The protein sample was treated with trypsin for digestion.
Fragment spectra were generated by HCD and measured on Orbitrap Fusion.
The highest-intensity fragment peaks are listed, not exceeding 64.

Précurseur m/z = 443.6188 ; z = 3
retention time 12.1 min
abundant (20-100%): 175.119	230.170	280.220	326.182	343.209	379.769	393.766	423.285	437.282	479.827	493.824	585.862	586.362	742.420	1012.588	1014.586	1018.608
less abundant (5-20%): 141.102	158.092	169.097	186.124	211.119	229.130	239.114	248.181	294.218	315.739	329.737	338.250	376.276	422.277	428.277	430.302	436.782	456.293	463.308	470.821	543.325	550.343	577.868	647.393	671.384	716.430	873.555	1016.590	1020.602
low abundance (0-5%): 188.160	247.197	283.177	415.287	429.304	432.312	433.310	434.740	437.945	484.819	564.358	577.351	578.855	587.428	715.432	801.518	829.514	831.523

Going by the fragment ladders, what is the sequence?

With a charge of 3+, the precursor at m/z 443.6188 amounts to 1327.835 Da as a neutral molecule.

The y ions, taken from the C-terminus, build up from water plus a proton (19.018):
y1 175.119: +156.101 = R
y3 343.209: +168.090 = a gap, perhaps A + P
y4 456.293: +113.084 = L/I
y5 543.325: +87.032 = S
y6 671.384: +128.059 = Q
y7 742.420: +71.036 = A
Last y ion to MH+: 586.42 = K(+229.16) with the terminal +229.16

Take a proton (1.007) as the start and read the b series from the N-terminus:
b1 587.428: +586.421 = K(+229.16) with the terminal +229.16
b ion 873.555: +286.127 = an unread stretch

Together the steps give [TMT6plex]-K[TMT6plex]AQSL(168.090 Da)R, with each open stretch written as its mass. Leu and Ile weigh the same, so both are written L.

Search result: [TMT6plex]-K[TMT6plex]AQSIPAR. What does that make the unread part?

Gap 168.090 -> PA (168.090)
Peptide mass: 1327.834 Da (calculated).

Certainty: 99%
Marked peaks: 141.102 is int PA-CO, 158.092 is y1-NH3, 169.097 is int PA, 175.119 is y1, 229.130 is y2-NH3, 230.170 is intact tag, 294.218 is b1++, 326.182 is y3-NH3, 329.737 is b2++, 343.209 is y3, 393.766 is b3++, 428.277 is b4-H2O++, 437.282 is b4++, 437.945 is prec-NH3+++, 456.293 is y4, 484.819 is b5-H2O++, 493.824 is b5++, 543.325 is y5, 577.868 is b7++, 587.428 is b1, 671.384 is y6, 742.420 is y7, 873.555 is b4